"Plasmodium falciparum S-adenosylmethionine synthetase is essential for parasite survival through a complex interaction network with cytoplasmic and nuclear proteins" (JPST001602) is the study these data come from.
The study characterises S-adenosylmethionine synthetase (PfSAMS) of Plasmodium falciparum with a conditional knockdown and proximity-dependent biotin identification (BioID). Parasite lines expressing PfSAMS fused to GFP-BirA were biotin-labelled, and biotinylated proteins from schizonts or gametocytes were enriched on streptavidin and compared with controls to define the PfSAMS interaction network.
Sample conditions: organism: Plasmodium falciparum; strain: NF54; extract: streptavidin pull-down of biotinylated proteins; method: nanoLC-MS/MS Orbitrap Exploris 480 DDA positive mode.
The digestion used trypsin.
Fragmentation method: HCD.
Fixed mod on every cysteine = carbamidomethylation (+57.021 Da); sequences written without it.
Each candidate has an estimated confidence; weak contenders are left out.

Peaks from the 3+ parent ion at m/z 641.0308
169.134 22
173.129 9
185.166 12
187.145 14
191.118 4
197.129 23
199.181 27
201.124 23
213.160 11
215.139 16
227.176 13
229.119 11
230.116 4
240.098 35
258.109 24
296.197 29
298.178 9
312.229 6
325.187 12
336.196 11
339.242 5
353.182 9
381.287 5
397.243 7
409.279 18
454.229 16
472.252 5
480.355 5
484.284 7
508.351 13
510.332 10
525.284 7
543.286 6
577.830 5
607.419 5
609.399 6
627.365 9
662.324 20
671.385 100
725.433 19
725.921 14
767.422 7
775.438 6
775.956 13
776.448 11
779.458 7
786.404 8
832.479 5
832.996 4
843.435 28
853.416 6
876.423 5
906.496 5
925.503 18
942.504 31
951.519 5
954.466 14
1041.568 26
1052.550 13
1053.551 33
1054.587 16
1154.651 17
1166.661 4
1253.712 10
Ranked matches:
  EQITPVVLVVGDPGRVDK (99%)
Mods: none
Precursor error: +1.3 ppm
Share of listed intensity explained: 62%
Backbone bonds with an ion: 10 of 17
Precursor neutral mass: 1920.071 Da
Ions assigned: 169.134: internal-PV-CO, 185.166: internal-VL-CO, 187.145: internal-IT-CO, 197.129: internal-PV, 213.160: internal-VL, 215.139: internal-IT, 230.116: a2, 240.098: b2-H2O, 258.109: b2, 296.197: internal-PVV, 298.178: internal-TPV, 312.229: internal-VVL, 336.196: y6++, 353.182: b3-H2O, 397.243: internal-TPVV, 409.279: internal-PVVL, 454.229: b4-H2O, 508.351: internal-PVVLV, 577.830: y11++, 607.419: internal-PVVLVV, 627.365: y12++, 671.385: y6, 725.433: y14++, 767.422: b7, 775.956: y15++, 786.404: y7, 832.479: y16++, 843.435: y8, 942.504: y9, 1041.568: y10, 1154.651: y11, 1253.712: y12